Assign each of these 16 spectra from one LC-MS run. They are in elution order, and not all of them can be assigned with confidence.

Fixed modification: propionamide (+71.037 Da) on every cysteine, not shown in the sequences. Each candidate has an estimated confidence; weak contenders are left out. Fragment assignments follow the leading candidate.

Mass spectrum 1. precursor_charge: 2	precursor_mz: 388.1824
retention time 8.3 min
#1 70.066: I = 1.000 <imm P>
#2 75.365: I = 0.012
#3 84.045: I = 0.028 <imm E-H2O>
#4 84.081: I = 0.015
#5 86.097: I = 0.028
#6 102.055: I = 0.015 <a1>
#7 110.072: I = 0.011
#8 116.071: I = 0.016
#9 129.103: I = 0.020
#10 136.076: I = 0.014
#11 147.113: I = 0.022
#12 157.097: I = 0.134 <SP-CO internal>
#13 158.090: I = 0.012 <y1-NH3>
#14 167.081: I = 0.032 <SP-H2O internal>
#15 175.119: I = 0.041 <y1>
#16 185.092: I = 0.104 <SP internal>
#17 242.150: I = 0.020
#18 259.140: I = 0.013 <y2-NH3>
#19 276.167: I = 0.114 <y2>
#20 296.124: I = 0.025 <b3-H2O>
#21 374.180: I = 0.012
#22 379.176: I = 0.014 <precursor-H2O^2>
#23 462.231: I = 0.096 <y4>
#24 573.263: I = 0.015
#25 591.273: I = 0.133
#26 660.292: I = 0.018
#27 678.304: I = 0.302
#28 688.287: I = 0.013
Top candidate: ESPGETR
P(correct): 55%
Could also be: PSDDSVR (prob. 10%)

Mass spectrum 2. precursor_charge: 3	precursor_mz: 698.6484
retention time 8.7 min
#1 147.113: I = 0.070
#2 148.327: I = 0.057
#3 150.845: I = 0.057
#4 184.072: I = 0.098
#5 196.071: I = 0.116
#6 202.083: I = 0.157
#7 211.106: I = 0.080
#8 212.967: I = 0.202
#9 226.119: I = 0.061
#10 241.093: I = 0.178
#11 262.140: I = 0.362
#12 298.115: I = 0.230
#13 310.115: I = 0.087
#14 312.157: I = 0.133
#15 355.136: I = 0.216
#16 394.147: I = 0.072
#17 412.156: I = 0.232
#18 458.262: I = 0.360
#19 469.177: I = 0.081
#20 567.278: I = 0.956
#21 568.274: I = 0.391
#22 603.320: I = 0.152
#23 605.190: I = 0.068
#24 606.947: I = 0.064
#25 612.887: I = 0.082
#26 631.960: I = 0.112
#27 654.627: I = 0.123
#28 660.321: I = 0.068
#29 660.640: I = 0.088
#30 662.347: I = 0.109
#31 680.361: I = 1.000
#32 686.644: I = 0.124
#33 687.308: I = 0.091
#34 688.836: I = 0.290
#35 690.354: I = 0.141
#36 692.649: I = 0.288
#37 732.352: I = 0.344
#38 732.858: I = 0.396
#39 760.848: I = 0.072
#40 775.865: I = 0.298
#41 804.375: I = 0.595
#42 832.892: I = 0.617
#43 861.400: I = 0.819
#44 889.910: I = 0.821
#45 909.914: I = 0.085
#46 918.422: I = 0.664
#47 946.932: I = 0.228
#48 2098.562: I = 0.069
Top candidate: no confident match

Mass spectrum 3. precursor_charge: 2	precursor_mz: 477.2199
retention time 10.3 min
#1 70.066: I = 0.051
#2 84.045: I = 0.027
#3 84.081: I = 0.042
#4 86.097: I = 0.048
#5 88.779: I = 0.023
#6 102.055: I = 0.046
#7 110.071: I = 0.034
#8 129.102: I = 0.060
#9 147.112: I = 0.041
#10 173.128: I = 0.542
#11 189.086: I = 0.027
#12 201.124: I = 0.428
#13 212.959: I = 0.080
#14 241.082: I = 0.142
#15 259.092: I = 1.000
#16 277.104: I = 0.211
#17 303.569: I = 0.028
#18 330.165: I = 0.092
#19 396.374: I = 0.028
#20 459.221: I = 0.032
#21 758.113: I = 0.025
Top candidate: unidentified

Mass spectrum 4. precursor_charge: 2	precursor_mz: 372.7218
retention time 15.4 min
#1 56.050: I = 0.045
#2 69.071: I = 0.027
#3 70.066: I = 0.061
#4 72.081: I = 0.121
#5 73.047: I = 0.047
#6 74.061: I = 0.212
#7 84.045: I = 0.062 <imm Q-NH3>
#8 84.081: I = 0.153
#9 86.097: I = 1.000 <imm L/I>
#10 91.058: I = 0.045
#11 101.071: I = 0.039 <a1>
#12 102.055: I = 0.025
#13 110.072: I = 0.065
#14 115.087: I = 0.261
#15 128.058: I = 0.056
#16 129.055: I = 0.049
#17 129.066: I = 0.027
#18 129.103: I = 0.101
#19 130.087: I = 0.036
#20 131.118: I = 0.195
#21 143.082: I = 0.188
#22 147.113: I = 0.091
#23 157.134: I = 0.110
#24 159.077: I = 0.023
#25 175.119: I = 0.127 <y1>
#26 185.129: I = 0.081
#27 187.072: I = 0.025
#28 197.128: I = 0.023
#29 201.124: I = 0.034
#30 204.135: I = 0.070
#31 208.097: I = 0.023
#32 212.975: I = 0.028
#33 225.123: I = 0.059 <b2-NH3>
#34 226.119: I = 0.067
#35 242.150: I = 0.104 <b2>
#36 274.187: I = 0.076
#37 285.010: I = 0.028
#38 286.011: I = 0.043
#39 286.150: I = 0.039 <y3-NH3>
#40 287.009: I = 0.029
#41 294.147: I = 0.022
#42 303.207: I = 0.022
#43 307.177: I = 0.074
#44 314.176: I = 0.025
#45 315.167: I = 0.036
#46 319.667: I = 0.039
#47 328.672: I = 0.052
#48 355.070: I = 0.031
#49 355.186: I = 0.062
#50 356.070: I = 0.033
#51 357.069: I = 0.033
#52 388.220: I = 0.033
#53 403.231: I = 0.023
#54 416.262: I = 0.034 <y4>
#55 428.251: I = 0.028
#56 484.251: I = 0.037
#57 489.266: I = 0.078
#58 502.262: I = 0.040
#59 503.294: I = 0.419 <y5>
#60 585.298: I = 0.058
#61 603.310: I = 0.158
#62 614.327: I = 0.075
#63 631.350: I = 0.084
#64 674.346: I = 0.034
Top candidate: QLSLAGR
P(correct): 35%
Could also be: LAGSGALR (prob. 15%)

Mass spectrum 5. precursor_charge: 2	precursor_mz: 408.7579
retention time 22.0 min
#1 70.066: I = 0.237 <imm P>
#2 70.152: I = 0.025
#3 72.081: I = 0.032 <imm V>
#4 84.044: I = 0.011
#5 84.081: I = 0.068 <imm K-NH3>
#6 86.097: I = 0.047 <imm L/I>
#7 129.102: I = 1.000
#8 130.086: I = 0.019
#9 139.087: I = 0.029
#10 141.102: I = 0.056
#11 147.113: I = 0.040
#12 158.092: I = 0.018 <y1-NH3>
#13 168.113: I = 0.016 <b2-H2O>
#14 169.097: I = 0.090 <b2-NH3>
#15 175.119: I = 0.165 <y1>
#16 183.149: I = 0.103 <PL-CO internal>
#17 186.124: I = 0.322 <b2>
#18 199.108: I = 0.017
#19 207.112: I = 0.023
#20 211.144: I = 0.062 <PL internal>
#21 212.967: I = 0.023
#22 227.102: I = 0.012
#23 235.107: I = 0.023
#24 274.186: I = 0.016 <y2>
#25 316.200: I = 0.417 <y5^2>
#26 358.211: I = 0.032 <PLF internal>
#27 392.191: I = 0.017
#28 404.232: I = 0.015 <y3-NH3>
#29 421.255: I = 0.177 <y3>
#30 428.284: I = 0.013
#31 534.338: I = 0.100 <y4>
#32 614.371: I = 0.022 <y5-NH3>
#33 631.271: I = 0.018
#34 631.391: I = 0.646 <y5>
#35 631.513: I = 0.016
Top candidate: GKPLFVR
P(correct): 90%
Formula: C39H65N11O8; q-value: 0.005; Protein match: Cytochrome b-c1 complex subunit Rieske, mitochondrial (UQCRFS1, P13272)

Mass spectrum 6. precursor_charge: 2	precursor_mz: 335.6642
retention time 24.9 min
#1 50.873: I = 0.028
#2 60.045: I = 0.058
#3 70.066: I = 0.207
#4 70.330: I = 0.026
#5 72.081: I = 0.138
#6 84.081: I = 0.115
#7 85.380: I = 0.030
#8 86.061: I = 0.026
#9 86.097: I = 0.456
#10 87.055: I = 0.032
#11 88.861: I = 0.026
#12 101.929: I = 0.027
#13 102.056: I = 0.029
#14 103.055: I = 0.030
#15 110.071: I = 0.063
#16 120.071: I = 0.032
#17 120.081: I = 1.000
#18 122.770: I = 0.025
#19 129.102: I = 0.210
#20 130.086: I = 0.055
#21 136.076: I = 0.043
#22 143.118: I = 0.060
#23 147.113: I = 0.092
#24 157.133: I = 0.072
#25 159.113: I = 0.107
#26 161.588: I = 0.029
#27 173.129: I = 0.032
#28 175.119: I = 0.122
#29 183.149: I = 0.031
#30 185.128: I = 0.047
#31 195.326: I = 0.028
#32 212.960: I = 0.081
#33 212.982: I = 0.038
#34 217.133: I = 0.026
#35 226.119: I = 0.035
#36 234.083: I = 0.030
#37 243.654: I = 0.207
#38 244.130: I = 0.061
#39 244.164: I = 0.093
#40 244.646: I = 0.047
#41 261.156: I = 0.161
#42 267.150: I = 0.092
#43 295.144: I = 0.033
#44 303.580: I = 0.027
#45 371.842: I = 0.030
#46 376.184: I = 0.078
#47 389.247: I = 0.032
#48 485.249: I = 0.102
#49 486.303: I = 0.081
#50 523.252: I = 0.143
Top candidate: none found

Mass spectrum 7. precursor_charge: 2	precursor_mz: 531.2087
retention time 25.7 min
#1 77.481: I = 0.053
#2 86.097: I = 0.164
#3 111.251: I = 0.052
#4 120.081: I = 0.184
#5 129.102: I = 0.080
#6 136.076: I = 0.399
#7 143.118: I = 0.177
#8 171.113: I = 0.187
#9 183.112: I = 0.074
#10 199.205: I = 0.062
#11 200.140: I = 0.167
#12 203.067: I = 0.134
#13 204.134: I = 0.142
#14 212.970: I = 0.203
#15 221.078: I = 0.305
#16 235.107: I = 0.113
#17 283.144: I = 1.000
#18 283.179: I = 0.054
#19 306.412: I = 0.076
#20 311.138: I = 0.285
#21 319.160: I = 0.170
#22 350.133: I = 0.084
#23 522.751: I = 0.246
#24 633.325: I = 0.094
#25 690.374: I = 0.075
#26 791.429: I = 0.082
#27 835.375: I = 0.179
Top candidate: none found

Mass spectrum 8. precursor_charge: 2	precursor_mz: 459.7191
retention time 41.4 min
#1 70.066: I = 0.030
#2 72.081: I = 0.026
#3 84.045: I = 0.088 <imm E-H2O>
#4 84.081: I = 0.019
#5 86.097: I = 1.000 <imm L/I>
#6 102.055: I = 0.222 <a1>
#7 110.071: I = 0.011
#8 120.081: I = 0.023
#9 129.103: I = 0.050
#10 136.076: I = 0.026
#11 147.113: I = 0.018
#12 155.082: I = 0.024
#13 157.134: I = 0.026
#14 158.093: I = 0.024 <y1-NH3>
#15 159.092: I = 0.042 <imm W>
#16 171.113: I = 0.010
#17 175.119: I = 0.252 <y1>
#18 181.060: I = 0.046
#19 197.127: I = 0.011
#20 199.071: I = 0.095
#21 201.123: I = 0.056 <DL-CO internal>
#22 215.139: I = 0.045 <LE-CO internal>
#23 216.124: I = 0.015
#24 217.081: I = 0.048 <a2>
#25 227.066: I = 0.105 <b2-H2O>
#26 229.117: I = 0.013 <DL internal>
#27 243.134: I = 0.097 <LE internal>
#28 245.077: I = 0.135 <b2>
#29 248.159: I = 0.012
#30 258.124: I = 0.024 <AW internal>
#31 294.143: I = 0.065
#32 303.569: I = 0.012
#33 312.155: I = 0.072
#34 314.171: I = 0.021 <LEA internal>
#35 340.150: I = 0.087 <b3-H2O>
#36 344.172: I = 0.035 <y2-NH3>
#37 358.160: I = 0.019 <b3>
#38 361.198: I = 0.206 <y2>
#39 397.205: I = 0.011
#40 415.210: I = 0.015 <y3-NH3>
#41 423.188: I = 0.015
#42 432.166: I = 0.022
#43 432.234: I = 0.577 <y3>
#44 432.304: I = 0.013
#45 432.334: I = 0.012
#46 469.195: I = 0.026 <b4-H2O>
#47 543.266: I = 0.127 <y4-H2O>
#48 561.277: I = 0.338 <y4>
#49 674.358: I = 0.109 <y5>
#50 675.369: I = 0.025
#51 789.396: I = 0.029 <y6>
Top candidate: EDLEAWR
P(correct): 95%
Formula: C40H59N11O14; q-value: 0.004; Protein match: Probable D-lactate dehydrogenase, mitochondrial (LDHD, A0AAA9SMC1)

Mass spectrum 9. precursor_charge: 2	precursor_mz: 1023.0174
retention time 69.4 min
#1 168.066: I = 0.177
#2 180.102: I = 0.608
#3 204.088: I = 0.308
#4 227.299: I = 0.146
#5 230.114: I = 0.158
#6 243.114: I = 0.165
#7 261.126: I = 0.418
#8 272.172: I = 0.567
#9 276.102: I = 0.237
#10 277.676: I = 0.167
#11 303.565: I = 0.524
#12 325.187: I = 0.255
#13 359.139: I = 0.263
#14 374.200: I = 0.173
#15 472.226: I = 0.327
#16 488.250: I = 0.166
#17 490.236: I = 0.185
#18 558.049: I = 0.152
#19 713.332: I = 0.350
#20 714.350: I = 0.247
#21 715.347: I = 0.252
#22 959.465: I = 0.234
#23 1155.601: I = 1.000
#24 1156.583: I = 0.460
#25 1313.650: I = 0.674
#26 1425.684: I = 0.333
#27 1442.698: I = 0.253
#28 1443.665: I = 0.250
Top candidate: no reliable match

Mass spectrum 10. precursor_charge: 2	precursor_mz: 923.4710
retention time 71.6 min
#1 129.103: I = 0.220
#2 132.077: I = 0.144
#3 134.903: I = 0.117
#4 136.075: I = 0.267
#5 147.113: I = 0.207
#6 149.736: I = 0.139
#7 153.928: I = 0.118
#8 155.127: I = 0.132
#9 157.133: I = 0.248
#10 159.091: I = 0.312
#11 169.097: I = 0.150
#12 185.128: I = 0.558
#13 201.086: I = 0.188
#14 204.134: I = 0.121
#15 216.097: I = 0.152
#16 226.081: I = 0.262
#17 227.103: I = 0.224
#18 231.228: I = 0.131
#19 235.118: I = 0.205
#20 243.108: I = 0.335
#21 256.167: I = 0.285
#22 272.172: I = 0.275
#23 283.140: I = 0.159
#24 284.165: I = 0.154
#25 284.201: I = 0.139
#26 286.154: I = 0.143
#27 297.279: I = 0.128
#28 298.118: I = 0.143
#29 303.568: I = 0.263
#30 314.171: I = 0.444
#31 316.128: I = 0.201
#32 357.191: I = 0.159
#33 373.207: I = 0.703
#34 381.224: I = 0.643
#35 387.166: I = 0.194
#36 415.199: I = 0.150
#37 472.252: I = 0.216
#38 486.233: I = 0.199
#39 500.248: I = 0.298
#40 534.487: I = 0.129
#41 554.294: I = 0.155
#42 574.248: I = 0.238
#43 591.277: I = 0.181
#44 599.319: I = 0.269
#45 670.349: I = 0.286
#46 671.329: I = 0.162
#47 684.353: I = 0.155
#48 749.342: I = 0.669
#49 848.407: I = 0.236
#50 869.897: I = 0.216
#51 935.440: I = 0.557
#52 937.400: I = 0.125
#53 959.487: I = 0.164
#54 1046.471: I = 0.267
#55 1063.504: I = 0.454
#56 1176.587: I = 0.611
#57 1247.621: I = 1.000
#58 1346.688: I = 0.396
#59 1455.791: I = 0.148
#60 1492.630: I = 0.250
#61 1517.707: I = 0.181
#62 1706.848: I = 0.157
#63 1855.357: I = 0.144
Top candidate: unassigned

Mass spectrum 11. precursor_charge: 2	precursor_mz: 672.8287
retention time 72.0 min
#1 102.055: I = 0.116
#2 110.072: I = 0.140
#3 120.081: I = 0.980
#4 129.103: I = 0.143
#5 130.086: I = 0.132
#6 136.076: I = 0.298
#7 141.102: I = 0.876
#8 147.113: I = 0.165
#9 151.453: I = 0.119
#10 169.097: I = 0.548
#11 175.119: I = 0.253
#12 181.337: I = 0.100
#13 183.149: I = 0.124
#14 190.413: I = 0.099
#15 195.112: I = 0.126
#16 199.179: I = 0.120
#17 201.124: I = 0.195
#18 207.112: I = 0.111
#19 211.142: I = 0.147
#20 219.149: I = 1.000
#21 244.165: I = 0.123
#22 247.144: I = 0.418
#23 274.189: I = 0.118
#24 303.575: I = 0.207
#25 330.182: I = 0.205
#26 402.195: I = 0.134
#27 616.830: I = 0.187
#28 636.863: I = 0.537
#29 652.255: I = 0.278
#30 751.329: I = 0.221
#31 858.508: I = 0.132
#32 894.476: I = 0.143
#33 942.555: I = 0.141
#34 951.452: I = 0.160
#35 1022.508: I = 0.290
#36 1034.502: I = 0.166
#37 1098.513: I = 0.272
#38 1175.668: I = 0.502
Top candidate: unidentified

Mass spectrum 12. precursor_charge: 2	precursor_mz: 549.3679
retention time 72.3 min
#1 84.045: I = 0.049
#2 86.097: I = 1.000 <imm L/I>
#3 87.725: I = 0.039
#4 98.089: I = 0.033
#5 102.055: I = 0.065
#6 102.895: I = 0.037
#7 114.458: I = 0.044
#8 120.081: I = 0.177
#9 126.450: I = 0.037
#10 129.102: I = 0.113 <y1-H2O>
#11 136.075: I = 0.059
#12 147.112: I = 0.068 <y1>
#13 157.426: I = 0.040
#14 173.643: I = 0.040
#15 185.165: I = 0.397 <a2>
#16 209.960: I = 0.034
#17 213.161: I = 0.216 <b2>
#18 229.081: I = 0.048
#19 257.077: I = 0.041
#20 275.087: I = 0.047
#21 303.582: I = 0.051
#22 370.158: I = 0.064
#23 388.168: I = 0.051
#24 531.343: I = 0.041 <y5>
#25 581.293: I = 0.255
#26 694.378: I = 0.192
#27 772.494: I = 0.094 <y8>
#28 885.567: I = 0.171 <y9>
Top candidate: IVLGAILLASK
P(correct): 70%

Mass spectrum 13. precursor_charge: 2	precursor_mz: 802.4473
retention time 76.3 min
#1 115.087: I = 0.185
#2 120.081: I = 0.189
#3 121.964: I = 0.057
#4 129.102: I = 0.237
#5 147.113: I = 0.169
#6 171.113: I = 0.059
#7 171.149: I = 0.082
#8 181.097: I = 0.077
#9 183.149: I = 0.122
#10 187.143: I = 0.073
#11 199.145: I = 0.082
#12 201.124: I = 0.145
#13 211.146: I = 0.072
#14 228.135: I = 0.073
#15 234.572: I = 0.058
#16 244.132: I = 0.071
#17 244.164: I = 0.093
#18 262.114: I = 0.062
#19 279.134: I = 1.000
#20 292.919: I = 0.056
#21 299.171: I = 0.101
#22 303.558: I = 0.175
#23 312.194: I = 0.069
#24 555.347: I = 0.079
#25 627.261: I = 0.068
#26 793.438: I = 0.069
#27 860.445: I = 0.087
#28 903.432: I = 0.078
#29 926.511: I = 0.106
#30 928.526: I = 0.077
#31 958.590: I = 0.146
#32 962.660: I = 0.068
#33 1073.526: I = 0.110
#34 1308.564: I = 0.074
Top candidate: no reliable match

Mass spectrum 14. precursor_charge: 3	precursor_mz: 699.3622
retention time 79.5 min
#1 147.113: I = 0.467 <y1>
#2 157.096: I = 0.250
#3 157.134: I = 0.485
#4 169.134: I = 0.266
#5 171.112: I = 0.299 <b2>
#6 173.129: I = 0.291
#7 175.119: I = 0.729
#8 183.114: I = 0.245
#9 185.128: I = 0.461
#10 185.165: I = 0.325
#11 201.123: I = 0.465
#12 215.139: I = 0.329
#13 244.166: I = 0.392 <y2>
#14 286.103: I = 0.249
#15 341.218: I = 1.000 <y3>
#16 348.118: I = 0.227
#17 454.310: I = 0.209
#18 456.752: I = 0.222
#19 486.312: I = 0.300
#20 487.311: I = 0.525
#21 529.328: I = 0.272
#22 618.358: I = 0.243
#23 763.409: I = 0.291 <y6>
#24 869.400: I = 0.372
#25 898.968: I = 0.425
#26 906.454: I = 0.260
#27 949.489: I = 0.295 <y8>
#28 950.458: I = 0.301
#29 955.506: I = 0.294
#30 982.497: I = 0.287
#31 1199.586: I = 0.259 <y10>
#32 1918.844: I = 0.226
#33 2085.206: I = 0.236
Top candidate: VALNAVDTISYGEFQFPPK
P(correct): 90%
Formula: C98H146N22O29; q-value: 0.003; Protein match: Tumor protein p63-regulated gene 1-like protein (TPRG1L, Q32LJ4)

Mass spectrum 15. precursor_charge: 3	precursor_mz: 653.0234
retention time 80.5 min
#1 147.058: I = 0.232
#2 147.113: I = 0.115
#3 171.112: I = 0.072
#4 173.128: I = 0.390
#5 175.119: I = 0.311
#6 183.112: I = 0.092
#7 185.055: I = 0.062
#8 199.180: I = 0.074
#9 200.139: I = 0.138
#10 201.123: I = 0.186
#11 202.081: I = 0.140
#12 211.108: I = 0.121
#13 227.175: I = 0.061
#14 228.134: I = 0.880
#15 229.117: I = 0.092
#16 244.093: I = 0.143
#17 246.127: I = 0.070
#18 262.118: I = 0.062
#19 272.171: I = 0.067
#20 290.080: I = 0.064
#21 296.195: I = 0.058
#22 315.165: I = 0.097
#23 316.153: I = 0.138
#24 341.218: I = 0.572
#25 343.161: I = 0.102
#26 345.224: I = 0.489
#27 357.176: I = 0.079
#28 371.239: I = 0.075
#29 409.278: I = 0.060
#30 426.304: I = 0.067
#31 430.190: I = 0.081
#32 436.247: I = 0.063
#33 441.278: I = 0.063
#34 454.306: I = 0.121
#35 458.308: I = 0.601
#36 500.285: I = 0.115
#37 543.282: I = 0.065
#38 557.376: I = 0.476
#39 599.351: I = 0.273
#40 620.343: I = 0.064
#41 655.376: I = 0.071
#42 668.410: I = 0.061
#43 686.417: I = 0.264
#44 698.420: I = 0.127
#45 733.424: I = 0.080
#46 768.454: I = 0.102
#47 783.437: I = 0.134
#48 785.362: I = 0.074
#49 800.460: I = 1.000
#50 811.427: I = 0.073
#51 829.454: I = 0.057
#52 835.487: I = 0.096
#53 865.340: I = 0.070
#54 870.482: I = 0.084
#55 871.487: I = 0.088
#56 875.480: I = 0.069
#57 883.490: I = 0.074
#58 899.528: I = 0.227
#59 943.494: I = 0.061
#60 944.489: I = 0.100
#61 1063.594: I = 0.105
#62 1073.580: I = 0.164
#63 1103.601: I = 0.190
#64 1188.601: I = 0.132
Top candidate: unassigned
Several fragments fit a peptide of similar m/z: LNIISNLDCVNEVIGIR [z=3] - y1 at 175.119; b2 at 228.134; b3 at 341.218; y3 at 345.224; b4 at 454.306; y4 at 458.308; y5 at 557.376; b6 at 655.376; y6 at 686.417; y7 at 800.460; b8 at 883.490; y8 at 899.528; y9 at 1073.580; y10 at 1188.601

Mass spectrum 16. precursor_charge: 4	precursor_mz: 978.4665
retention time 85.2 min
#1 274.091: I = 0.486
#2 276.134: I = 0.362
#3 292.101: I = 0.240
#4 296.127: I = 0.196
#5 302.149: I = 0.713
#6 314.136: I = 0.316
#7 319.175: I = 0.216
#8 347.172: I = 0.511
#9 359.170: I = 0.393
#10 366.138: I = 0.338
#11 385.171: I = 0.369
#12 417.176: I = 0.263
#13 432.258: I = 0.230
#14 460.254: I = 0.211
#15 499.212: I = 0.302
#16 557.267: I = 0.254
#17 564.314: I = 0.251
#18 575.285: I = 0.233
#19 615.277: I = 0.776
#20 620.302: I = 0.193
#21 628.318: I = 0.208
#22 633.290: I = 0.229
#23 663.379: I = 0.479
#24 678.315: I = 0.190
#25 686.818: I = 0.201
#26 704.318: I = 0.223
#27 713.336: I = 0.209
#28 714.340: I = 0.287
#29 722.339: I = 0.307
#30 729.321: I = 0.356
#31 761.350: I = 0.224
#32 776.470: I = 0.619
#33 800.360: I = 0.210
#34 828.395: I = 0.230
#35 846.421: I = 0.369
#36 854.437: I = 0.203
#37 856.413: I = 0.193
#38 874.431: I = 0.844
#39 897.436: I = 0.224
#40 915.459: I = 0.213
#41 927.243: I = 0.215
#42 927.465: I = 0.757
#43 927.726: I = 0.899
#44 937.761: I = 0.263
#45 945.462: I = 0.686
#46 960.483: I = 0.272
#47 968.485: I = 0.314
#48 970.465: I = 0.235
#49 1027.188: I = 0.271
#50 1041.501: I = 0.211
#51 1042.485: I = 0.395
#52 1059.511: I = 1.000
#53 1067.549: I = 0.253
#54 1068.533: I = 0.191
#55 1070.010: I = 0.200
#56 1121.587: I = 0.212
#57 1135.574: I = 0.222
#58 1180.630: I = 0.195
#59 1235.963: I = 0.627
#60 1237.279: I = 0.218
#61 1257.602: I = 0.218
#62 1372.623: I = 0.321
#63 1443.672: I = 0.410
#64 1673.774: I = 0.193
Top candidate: not identified

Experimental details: The sample analysed here came from Bos taurus. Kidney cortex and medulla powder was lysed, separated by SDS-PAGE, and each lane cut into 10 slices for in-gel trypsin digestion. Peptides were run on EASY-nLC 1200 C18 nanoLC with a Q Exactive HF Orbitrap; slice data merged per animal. Experimental condition: strain: German Holstein; material: kidney cortex and medulla; medium: total mixed ration, 15% crude protein. Enzymatic digestion was performed using trypsin. MS/MS acquired on Q Exactive HF.